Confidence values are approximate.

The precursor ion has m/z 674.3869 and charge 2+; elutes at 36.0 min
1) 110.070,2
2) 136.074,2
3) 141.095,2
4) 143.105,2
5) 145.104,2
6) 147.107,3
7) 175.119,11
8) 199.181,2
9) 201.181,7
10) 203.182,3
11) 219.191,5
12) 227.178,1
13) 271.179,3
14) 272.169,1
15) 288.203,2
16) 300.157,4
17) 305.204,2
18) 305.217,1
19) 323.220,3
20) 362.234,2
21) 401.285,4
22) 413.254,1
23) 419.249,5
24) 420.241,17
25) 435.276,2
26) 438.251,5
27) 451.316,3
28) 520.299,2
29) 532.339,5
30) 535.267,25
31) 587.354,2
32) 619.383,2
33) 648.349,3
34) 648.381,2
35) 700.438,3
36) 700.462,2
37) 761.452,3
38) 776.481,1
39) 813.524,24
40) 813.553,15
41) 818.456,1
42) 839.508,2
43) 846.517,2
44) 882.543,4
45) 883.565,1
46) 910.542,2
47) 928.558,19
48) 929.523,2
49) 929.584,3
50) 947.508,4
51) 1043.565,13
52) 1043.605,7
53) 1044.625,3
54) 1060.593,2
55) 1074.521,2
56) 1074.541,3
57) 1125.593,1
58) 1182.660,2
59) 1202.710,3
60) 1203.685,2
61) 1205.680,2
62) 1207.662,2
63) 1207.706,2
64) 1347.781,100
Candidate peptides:
  (itraq8)-DN(deam)LIGEIIR [0.99]
Modifications: an iTRAQ 8-plex tag on the N-terminus and deamidation on N2; Theoretical neutral mass: 1346.7712 Da; Mass error: -8.9 ppm; Explained intensity: 65%; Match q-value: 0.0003; Stretches of unproven order: none
Fragment assignments: p (1347.781) | b2 (535.267) | y7 (813.524) | y8 (928.558) | b1 (420.241) | b7-17 (1043.565) | y1 (175.119) | y3 (401.285) | int. IGE (300.157) | b6 (947.508) | b3 (648.349) | y2-17 (271.179) | y6 (700.438) | y5 (587.354) | b7 (1060.593) | y8-18 (910.542) | y2 (288.203) | b5 (818.456)

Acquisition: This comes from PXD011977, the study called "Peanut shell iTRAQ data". The sample was obtained from Arachis hypogaea. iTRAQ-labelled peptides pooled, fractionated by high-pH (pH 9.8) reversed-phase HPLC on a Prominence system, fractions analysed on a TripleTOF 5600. Recorded for this sample: run type: fraction series; material: shell; extract: high-pH reversed-phase peptide fraction; itraq channels: mixed treatment conditions. The digest was prepared with trypsin. These spectra were measured on TripleTOF 5600.